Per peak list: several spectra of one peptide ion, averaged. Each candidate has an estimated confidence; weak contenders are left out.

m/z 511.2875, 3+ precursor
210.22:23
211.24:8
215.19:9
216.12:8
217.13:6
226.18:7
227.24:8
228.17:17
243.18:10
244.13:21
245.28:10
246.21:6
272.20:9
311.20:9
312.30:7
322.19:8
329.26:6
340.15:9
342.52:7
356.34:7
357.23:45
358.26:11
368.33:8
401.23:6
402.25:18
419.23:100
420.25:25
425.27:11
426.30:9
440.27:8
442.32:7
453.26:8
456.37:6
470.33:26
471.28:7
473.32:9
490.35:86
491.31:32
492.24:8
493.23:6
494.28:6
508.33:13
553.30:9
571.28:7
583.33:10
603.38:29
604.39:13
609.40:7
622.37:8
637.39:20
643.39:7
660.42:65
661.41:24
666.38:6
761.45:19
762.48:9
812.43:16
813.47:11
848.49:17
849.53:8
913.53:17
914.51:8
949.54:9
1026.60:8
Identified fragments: y(2) at 322.19 | y(3) at 419.23 | y(4) at 490.35 | y(5) at 603.38 | y(6) at 660.42 | y(7) at 761.45 | y(8) at 848.49 | y(9) at 949.54 | b(2) at 228.17 | b(3) at 357.23 | b(4) at 470.33 | b(5) at 583.33 | y(3)-H2O at 401.23 | y(3)-NH3 at 402.25 | y(4)-NH3 at 473.32 | y(6)-NH3 at 643.39 | b(3)-NH3 at 340.15 | b(4)-NH3 at 453.26 | b(6)-H2O at 666.38 | b(9)-H2O^2 at 456.37 | a(3) at 329.26 | a(4) at 442.32 | y(3)^2 or b(2)-H2O at 210.22 | b(3) isotope at 358.26 | y(3) isotope at 420.25 | b(4) isotope at 471.28 | y(4) isotope at 491.31 | y(5) isotope at 604.39 | y(6) isotope at 661.41 | y(7) isotope at 762.48 | y(8) isotope at 849.53
Suggested sequence: INELLTSTGLAPFR (99%)
Modifications: none; Molecular formula: C69H114N18O21; Calculated monoisotopic mass: 1530.8406 Da; Intensity explained: 68%; Bond coverage: 11 of 13; Source protein: Ribosome-associated ATPase (rbbA, P37624); Location: 128-141

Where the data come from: This sample is of Escherichia coli origin. Fragmentation mode: HCD. Low-resolution MS/MS; allow 0.5 m/z on fragment masses.